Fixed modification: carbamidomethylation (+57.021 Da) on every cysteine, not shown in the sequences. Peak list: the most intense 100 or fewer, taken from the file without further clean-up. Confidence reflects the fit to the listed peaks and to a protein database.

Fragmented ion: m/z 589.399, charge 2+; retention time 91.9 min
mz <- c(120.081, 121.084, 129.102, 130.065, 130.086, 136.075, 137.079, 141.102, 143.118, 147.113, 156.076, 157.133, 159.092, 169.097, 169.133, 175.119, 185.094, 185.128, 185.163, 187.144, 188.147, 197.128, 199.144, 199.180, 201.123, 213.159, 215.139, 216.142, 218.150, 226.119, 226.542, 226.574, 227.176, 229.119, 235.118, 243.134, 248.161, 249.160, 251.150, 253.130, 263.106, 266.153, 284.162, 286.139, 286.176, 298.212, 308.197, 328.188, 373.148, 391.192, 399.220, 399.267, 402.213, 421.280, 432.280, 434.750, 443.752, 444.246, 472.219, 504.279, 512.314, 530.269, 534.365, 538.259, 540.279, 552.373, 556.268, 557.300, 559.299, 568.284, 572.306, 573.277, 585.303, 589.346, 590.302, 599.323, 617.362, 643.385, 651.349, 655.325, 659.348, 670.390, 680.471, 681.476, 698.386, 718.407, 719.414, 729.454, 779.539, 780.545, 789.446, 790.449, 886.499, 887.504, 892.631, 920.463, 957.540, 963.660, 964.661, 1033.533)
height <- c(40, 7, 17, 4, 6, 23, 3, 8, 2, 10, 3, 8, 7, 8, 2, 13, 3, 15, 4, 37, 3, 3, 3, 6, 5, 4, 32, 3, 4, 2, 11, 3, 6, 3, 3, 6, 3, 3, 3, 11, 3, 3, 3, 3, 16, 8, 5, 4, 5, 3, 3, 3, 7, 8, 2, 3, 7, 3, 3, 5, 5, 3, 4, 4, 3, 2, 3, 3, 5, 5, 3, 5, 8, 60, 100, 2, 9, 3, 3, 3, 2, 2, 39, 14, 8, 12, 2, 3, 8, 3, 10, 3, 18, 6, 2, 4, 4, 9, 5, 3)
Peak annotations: 147.113 [y1] | 680.471 [y6] | 779.539 [y7] | 892.631 [y8] | 963.660 [y9] | 215.139 [b2] | 286.176 [b3] | 129.102 [y1-H2O] | 130.086 [y1-NH3] | 197.128 [b2-H2O] | 187.144 [a2] | 298.212 [int(LAL)] | 308.197 [int(PPI)] | 421.280 [int(PPII)] | 534.365 [int(PPIIL)] | 188.147 [a2 iso1] | 216.142 [b2 iso1] | 681.476 [y6 iso1] | 780.545 [y7 iso1] | 964.661 [y9 iso1]
Proposed peptide: TLALVPPIILK
Certainty: 0.99
Molecular formula: C58H104N12O13; Share of listed intensity explained: 28%; Cleavages seen: 5 of 10; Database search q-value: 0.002; From protein: NADH:ubiquinone oxidoreductase, NADH-binding (51 kD) subunit (Ferpe_1118, H9UCH6); Position in protein: 327-337; Precursor neutral mass: 1176.783 Da; Specificity: one end was not made by the enzyme

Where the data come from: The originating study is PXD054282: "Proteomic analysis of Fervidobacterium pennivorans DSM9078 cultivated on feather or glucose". Source organism: Fervidobacterium pennivorans DSM 9078. Sample conditions: strain: DSM 9078; genome: CP003260. Digestion protease: trypsin. Analysis was carried out on Orbitrap Exploris 480.